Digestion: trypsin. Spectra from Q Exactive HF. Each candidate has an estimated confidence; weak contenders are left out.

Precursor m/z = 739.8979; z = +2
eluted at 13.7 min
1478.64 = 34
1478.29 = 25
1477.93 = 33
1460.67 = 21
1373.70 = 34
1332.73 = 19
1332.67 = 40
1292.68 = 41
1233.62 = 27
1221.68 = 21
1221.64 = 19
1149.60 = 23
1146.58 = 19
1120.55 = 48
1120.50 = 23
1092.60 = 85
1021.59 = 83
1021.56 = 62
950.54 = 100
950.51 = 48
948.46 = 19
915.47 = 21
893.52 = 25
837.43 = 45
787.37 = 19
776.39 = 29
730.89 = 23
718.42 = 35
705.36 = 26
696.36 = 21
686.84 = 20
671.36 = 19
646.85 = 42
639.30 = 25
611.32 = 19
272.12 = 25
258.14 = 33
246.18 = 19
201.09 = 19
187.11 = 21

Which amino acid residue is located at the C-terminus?
Lysine, written K.

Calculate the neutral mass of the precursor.
The value is 1477.781 Da, the product of (m/z − 1.00728) and 2.

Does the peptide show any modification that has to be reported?
None to report.

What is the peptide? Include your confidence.
SVAEAAGGSFKDIVK
Confidence in the match: near certain

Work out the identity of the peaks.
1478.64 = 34 ?
1478.29 = 25 ?
1477.93 = 33 ?
1460.67 = 21 ?
1373.70 = 34 ?
1332.73 = 19 ?
1332.67 = 40 b14
1292.68 = 41 y13
1233.62 = 27 b13
1221.68 = 21 ?
1221.64 = 19 y12
1149.60 = 23 ?
1146.58 = 19 ?
1120.55 = 48 b12
1120.50 = 23 ?
1092.60 = 85 y11
1021.59 = 83 ?
1021.56 = 62 y10
950.54 = 100 y9
950.51 = 48 ?
948.46 = 19 ?
915.47 = 21 ?
893.52 = 25 y8
837.43 = 45 ?
787.37 = 19 ?
776.39 = 29 ?
730.89 = 23 precursor-H2O(2+)
718.42 = 35 ?
705.36 = 26 ?
696.36 = 21 ?
686.84 = 20 ?
671.36 = 19 ?
646.85 = 42 y13(2+)
639.30 = 25 ?
611.32 = 19 y12(2+)
272.12 = 25 internal AEA
258.14 = 33 b3
246.18 = 19 y2
201.09 = 19 internal AE
187.11 = 21 b2

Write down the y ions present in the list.
y2, y8, y9, y10, y11, y12 and y13.

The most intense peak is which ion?
m/z 950.54 corresponds to y9, i.e. the last 9 residues (GGSFKDIVK), charge 1+.